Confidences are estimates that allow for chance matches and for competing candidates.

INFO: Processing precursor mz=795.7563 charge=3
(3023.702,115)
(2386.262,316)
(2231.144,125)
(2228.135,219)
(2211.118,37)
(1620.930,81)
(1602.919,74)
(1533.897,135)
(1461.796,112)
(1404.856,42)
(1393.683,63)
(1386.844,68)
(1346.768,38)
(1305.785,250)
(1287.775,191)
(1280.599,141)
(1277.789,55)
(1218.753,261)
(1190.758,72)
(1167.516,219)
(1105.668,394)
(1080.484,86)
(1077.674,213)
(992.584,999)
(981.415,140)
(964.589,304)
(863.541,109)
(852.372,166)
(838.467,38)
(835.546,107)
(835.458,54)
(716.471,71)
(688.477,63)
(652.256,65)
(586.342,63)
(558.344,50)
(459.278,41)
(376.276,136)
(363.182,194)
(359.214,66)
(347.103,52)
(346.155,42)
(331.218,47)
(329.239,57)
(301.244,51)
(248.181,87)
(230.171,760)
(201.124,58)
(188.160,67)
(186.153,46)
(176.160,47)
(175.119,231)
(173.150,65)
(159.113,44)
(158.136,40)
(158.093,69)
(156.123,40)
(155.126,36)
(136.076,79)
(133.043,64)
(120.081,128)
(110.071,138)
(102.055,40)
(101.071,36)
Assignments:
m/z 175.119: y1
m/z 363.182: y3
m/z 652.256: y5
m/z 852.372: y7
m/z 981.415: y8
m/z 1080.484: y9
m/z 1167.516: y10
m/z 1280.599: y11
m/z 1393.683: y12
m/z 359.214: b1
m/z 716.471: b2
m/z 863.541: b3
m/z 992.584: b4
m/z 1105.668: b5
m/z 1218.753: b6
m/z 1305.785: b7
m/z 1404.856: b8
m/z 1533.897: b9
m/z 1620.930: b10
m/z 158.093: y1-NH3
m/z 346.155: y3-NH3
m/z 1287.775: b7-H2O
m/z 1386.844: b8-H2O
m/z 1602.919: b10-H2O
m/z 331.218: a1
m/z 688.477: a2
m/z 835.546: a3
m/z 964.589: a4
m/z 1077.674: a5
m/z 1190.758: a6
m/z 1277.789: a7
m/z 201.124: int(LS)
m/z 347.103: int(C[Carbamidomethyl]EG)
m/z 102.055: Imm-E
m/z 120.081: Imm-F
m/z 133.043: Imm-C(cam)
m/z 230.171: whole tag
Proposed peptide: [TMT6plex]-EK[TMT6plex]FEILSVESLC[Carbamidomethyl]EGMR
Assignment confidence: confident
Modifications: a TMT 6/10/11-plex tag on the N-terminus, a TMT 6/10/11-plex tag on K2 and carbamidomethylation on C12 | Theoretical neutral mass: 2384.2485 Da | Precursor error: -0.6 ppm | Intensity explained: 74% | Bond coverage: 13 of 15 | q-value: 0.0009 | Protein match: Protein RRP5 homolog (PDCD11, Q14690) | Protein's organism: Homo sapiens | Measured neutral mass: 2384.247 Da | Residues whose order the peaks leave open: C12-E13, G14-M15

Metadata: Organism: Homo sapiens. Conditions of this sample: strain: iPSC line with NKX2-1 GFP and SFTPC tdTomato reporters; material: iPSC-derived alveolar epithelial type 2 cells; genotype: doxycycline-inducible KRAS G12D in AAVS1; extract: whole proteome; tmt mix: doxycycline vs vehicle. The digest was prepared with trypsin. The mass spectrometer used for acquisition was Q Exactive HF-X. Peaks come from MaxQuant's processed lists, in which most multiply charged fragments are given as 1+.